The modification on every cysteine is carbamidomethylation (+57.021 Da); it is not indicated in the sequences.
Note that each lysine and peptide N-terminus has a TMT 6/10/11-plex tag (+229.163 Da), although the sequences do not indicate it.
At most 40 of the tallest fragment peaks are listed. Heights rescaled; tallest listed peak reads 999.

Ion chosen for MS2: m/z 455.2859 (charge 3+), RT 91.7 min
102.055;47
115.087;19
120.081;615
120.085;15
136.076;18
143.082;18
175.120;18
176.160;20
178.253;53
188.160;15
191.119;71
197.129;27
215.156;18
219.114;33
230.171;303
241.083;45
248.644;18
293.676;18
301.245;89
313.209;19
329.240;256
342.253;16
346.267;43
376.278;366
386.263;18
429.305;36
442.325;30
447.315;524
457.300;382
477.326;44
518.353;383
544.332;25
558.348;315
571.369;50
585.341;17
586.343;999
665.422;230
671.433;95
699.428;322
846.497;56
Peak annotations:
* 376.278 = y1
* 447.315 = y2
* 518.353 = y3
* 665.422 = y4
* 329.240 = b1
* 457.300 = b2
* 586.343 = b3
* 699.428 = b4
* 846.497 = b5
* 301.245 = a1
* 429.305 = a2
* 558.348 = a3
* 671.433 = a4
* 115.087 = int. AA-CO
* 143.082 = int. AA
* 191.119 = int. FA-CO
* 219.114 = int. FA
* 102.055 = imm E
* 120.081 = imm F
* 230.171 = cleaved tag
Suggested sequence: VQEIFAAK
Match probability: 99%
Chemical formula: C58[13C]8H108N12[15N]2O16 | Precursor mass error: +6.0 ppm | Share of listed intensity explained: 91% | Backbone bonds with an ion: 7 of 7 | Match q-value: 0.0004 | From protein: Deoxyribose-phosphate aldolase (deoC, B8FUK9) | Position in protein: 77-84 | Species: Desulfitobacterium hafniense | Measured neutral mass: 1362.836 Da

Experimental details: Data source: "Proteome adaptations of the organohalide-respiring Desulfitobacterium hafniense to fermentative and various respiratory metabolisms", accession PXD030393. Organism: Desulfitobacterium hafniense DCB-2. Sample conditions: strain: DCB-2; material: cells; extract: OFF-Gel peptide fraction; fraction: 07. For digestion, trypsin was used. Data were collected with HCD fragmentation on Orbitrap Fusion Lumos.